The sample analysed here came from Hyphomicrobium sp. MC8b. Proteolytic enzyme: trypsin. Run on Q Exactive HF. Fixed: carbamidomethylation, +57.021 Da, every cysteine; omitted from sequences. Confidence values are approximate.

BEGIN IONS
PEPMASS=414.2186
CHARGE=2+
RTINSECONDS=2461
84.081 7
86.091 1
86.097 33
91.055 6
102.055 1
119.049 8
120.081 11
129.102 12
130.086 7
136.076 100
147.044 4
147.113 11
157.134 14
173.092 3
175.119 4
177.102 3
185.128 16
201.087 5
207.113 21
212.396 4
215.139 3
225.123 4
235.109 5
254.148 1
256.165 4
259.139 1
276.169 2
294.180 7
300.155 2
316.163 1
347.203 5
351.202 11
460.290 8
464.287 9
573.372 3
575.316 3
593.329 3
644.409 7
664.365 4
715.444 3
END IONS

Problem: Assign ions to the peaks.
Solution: 147.113 y1, 294.180 y2, 351.202 y3, 464.287 y4, 593.329 y5, 664.365 y6, 235.109 b2, 129.102 y1-H2O, 130.086 y1-NH3, 276.169 y2-H2O, 575.316 y5-H2O, 207.113 a2, 173.092 internal AE-CO, 201.087 internal AE, 300.155 internal ELG, 84.081 immonium K-NH3, 86.097 immonium L/I, 102.055 immonium E, 120.081 immonium F, 136.076 immonium Y

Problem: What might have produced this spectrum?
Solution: YAELGFK (99%)
Likely co-fragmented peptide: LAALIATR, charge 2, m/z 414.77; its peaks: 175.119 y1, 185.128 b2, 256.165 b3, 347.203 y3, 460.290 y4, 573.372 y5, 644.409 y6, 715.444 y7